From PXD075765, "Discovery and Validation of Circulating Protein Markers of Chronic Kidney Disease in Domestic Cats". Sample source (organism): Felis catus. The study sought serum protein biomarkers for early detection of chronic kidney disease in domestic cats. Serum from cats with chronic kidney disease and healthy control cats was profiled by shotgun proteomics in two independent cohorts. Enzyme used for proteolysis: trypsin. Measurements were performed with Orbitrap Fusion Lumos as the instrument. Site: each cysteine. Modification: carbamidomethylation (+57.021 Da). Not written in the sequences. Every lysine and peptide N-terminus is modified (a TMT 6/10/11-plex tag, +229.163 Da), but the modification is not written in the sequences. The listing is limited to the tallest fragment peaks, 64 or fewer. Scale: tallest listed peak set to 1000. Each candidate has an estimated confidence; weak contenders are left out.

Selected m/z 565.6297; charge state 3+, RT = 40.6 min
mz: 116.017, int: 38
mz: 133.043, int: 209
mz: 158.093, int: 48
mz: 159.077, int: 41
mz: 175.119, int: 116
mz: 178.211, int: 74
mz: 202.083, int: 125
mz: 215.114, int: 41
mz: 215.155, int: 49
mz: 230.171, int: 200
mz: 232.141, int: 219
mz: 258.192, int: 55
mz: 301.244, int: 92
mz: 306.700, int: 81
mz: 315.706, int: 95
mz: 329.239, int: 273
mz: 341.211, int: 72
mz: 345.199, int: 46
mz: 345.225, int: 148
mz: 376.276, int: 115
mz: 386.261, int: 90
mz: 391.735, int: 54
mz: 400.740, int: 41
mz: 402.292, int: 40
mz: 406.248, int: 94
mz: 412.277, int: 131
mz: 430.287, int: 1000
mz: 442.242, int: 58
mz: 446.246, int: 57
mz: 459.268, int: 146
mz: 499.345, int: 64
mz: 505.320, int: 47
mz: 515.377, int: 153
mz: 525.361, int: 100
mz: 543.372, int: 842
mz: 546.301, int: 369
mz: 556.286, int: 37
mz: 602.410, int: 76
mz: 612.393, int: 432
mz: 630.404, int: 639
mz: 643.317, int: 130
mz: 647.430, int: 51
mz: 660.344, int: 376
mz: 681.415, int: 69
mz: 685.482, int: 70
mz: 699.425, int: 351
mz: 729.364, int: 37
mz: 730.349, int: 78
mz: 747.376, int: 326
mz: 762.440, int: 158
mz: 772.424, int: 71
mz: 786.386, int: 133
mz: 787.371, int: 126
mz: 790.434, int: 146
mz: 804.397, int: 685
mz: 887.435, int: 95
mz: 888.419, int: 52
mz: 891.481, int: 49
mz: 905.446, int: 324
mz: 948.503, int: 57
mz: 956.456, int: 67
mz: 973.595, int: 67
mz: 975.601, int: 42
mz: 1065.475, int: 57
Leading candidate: VTISCTGSNSNIGR
Match confidence: secure
PTMs: only the fixed ones; Formula: C65[13C]4H120N21[15N]O25S; Calculated mass: 1693.8620 Da; Protein: Ig lambda variable (A0A291NHA9); Position in protein: 37-50; Organism: Felis catus; Residues whose order the peaks leave open: none
Peak identities: C(cam) immonium (133.043) | y1-NH3 (158.093) | int(TG) (159.077) | y1 (175.119) | int(SN) (202.083) | y2-NH3 (215.114) | cleaved tag (230.171) | y2 (232.141) | a1 (301.244) | b1 (329.239) | y3 (345.225) | a2 (402.292) | b2-H2O (412.277) | b2 (430.287) | y4-NH3 (442.242) | y4 (459.268) | a3 (515.377) | b3-H2O (525.361) | b3 (543.372) | y5 (546.301) | a4 (602.410) | b4-H2O (612.393) | b4 (630.404) | y6-NH3 (643.317) | y6 (660.344) | y7-H2O (729.364) | y7-NH3 (730.349) | y7 (747.376) | a5 (762.440) | b5-H2O (772.424) | y8-H2O (786.386) | y8-NH3 (787.371) | b5 (790.434) | y8 (804.397) | y9-H2O (887.435) | y9-NH3 (888.419) | b6 (891.481) | y9 (905.446) | b7 (948.503) | y10 (1065.475)